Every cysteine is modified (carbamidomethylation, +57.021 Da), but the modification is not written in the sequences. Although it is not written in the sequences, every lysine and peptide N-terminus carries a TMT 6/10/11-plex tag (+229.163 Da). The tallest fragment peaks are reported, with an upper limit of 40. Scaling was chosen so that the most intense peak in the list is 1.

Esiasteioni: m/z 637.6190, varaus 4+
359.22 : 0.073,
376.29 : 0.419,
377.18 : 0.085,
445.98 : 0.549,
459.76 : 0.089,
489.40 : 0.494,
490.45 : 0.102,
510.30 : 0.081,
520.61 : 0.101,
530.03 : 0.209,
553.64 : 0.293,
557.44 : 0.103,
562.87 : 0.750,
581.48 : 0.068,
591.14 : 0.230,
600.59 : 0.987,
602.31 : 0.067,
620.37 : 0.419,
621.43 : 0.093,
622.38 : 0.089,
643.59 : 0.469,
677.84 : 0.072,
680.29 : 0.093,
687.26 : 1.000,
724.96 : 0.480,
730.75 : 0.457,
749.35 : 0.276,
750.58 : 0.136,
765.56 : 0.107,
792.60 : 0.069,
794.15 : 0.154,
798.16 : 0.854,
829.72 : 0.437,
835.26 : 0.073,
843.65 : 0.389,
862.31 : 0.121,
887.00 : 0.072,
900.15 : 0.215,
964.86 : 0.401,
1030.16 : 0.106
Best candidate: EMREDEKPLVLEMLK
Certainty: almost certain, 99%
Mods: only the fixed ones | Chemical formula: C104[13C]12H198N23[15N]3O32S2 | Theoretical neutral mass: 2546.4421 Da | Precursor error: +1.9 ppm | Share of listed intensity explained: 71% | Bonds covered: 10 of 14 | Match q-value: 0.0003 | Protein match: Probable N-acetyltransferase 14 (NAT14, Q8WUY8) | Protein's organism: Homo sapiens
Identified fragments:
- b1, 359.22
- y1, 376.29
- y1 13C, 377.18
- b5 2+, 445.98
- b7 3+, 459.76
- y2, 489.40
- y2 13C, 490.45
- b6 2+ or y9 3+, 510.30
- y10 3+, 553.64
- b10 3+, 562.87
- b11 3+, 600.59
- y3-H2O, 602.31
- y3, 620.37
- y3 13C, 621.43
- b12 3+, 643.59
- b7-NH3 2+ or b7-H2O 2+, 680.29
- b14 3+, 724.96
- y14 3+, 730.75
- y4, 749.35
- b9 2+, 794.15
- y10 2+, 829.72
- b10 2+, 843.65
- y5 or a5, 862.31
- y11 2+, 887.00
- b11 2+, 900.15
- b12 2+, 964.86

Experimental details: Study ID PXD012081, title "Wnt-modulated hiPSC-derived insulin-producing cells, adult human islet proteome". The sample derives from Homo sapiens. Sample details: run type: fraction series; material: hiPSC-derived pancreatic endocrine cells and adult pancreatic islets (mixed in TMT pool); extract: basic pH reversed-phase peptide fraction. Protein digestion was performed with trypsin. Spectra were acquired by CID fragmentation; the instrument was Orbitrap Fusion. Fragment m/z values are accurate only to about 0.5.